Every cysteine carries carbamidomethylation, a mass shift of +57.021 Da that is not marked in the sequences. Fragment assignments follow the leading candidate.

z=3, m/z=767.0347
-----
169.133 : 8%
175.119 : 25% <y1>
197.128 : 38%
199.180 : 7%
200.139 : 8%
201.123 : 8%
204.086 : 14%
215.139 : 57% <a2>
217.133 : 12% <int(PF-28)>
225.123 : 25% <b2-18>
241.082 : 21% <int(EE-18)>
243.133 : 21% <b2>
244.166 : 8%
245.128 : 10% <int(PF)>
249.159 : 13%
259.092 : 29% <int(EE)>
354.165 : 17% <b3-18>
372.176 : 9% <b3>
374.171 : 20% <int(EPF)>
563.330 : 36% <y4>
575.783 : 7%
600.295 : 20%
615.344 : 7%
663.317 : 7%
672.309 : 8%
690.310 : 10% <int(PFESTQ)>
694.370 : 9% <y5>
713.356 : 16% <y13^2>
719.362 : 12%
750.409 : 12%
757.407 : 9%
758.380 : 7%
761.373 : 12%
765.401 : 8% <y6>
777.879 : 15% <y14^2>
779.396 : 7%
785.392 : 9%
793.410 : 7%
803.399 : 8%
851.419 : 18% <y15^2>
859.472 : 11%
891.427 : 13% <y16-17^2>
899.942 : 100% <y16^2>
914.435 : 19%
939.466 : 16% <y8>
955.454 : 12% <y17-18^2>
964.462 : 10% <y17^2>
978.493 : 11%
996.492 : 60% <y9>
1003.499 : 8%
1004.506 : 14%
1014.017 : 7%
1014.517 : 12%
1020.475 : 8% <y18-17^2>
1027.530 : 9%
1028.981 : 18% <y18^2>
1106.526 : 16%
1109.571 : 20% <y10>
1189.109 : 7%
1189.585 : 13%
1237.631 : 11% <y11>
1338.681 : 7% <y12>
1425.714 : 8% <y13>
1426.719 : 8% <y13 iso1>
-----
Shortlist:
  EIEEPFESTQIGSSAMPYKR	almost certain
Modifications: none | Molecular formula: C100H155N25O35S | Calculated monoisotopic mass: 2298.0838 Da | Intensity explained: 64% | Bond coverage: 15 of 19 | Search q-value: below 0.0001 | Protein's organism: Nasonia vitripennis | Neutral mass: 2298.082 Da

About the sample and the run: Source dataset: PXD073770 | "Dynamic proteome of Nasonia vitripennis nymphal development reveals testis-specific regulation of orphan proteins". Source species: Nasonia vitripennis. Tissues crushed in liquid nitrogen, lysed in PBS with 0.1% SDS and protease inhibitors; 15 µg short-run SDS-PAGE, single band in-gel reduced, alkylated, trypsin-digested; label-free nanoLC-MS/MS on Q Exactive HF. The digestion used trypsin. The measurements were made on Q Exactive HF.